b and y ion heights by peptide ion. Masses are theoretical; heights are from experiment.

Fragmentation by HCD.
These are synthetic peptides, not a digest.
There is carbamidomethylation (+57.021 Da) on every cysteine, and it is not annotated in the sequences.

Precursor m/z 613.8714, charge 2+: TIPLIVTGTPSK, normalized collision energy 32
147.113 | 3 = y1; 215.139 | 18 = b2; 234.145 | 2 = y2; 312.192 | 3 = b3; 331.198 | 34 = y3;
401.737 | 1 = y8(2+); 425.276 | 3 = b4; 432.245 | 6 = y4; 458.279 | 1 = y9(2+); 489.267 | 17 = y5;
506.806 | 100 = y10(2+); 538.360 | 1 = b5; 563.348 | 1 = y11(2+); 590.314 | 44 = y6; 689.383 | 72 = y7;
802.467 | 95 = y8; 915.551 | 26 = y9; 1012.604 | 77 = y10

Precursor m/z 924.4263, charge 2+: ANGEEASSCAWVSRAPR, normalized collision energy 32
175.119 | 33 = y1; 186.087 | 19 = b2; 243.109 | 16 = b3; 272.172 | 43 = y2; 343.209 | 32 = y3;
372.151 | 10 = b4; 501.194 | 11 = b5; 551.782 | 11 = y9(2+); 595.298 | 15 = y10(2+); 674.333 | 100 = y12(2+);
738.854 | 84 = y13(2+); 803.376 | 11 = y14(2+); 831.886 | 14 = y15(2+); 888.908 | 19 = y16(2+); 1505.644 | 26 = b14;
1576.681 | 13 = b15

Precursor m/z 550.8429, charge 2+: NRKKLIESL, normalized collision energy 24
132.102 | 6 = y1; 219.134 | 16 = y2; 348.177 | 13 = y3; 377.258 | 13 = b6(2+); 441.780 | 100 = b7(2+);
461.261 | 8 = y4; 485.296 | 78 = b8(2+); 527.341 | 12 = b4; 640.425 | 9 = b5; 753.509 | 35 = b6;
882.552 | 17 = b7

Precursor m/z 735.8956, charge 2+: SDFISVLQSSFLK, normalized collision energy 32
147.113 | 7 = y1; 203.066 | 15 = b2; 260.197 | 5 = y2; 350.135 | 62 = b3; 407.265 | 8 = y3;
463.219 | 6 = b4; 494.297 | 11 = y4; 550.251 | 4 = b5; 581.329 | 22 = y5; 649.319 | 2 = b6;
709.388 | 20 = y6; 762.403 | 1 = b7; 822.472 | 49 = y7; 921.540 | 23 = y8; 1008.572 | 100 = y9;
1121.656 | 20 = y10; 1268.725 | 4 = y11

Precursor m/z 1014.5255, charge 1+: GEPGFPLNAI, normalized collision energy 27
317.182 | 6 = y3; 488.214 | 13 = b5; 527.319 | 100 = y5; 674.387 | 9 = y6; 698.351 | 7 = b7;
812.394 | 5 = b8; 828.461 | 89 = y8; 883.431 | 12 = b9

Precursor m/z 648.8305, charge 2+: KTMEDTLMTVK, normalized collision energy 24
147.113 | 30 = y1; 230.150 | 15 = b2; 246.181 | 14 = y2; 347.229 | 15 = y3; 361.190 | 3 = b3;
478.269 | 8 = y4; 490.233 | 7 = b4; 526.244 | 5 = b9(2+); 534.259 | 3 = y9(2+); 584.783 | 4 = y10(2+);
591.353 | 4 = y5; 605.260 | 12 = b5; 692.401 | 17 = y6; 706.308 | 3 = b6; 807.428 | 20 = y7;
819.392 | 8 = b7; 936.471 | 23 = y8; 950.432 | 15 = b8; 1051.480 | 18 = b9; 1067.511 | 64 = y9;
1150.548 | 37 = b10; 1168.559 | 100 = y10

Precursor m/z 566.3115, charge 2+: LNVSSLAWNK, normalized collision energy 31
147.113 | 20 = y1; 228.134 | 100 = b2; 261.156 | 16 = y2; 327.203 | 13 = b3; 414.235 | 2 = b4;
447.235 | 17 = y3; 509.769 | 2 = y9(2+); 518.272 | 20 = y4; 614.351 | 5 = b6; 631.356 | 13 = y5;
718.388 | 30 = y6; 805.420 | 56 = y7; 904.489 | 39 = y8; 1018.532 | 14 = y9

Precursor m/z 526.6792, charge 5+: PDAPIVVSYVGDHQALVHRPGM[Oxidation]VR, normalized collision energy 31
175.119 | 34 = y1; 213.087 | 22 = b2; 284.124 | 60 = b3; 381.177 | 48 = b4; 472.926 | 16 = y12(3+);
484.266 | 17 = y8(2+); 494.261 | 100 = b5; 530.276 | 48 = y14(3+); 563.298 | 91 = y15(3+); 576.327 | 27 = y10(2+);
593.329 | 74 = b6; 617.653 | 40 = y16(3+); 640.356 | 26 = y11(2+); 646.664 | 55 = y17(3+); 679.686 | 14 = y18(3+);
708.886 | 38 = y12(2+); 766.399 | 17 = y13(2+); 794.910 | 57 = y14(2+); 844.444 | 26 = y15(2+)